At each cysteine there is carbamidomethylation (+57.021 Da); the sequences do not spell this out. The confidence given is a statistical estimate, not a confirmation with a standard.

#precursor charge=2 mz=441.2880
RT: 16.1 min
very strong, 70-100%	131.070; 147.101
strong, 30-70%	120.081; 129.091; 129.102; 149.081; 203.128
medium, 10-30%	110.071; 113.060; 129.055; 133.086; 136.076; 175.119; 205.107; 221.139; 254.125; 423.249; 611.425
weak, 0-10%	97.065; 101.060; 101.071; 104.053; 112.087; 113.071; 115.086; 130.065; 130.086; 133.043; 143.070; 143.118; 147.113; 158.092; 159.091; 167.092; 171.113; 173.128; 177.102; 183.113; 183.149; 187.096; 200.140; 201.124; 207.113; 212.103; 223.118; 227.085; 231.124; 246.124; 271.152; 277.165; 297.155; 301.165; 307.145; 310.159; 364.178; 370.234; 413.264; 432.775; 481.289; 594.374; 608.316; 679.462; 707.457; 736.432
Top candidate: NRPLLLR (good)
Chemical formula: C39H72N14O9
Error: +0.9 ppm
Share of listed intensity explained: 13%
Organism: Drosophila melanogaster
Order taken from the database: N1-R2, P3-L4
Interpreted peaks: {"immonium R-NH3": 112.087, "y_1-NH3": 158.092, "y_1": 175.119, "b_2-NH3": 254.125, "b_2": 271.152, "prec-NH3(2+)": 432.775, "b_4": 481.289, "b_5": 594.374, "y_5": 611.425, "a_6": 679.462, "b_6": 707.457}

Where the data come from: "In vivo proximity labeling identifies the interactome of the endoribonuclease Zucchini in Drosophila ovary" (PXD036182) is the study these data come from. This one is from Drosophila melanogaster. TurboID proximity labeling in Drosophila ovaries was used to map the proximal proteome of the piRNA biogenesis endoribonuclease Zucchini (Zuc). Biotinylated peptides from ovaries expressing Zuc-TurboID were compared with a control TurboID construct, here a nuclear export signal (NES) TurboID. The sample: material: ovary; genotype: transgenic Zucchini-TurboID; treatment: bait: Zucchini-TurboID; extract: streptavidin-enriched biotinylated peptides. The protein sample was treated with trypsin for digestion. The instrument was Orbitrap Eclipse, and the fragmentation method was HCD.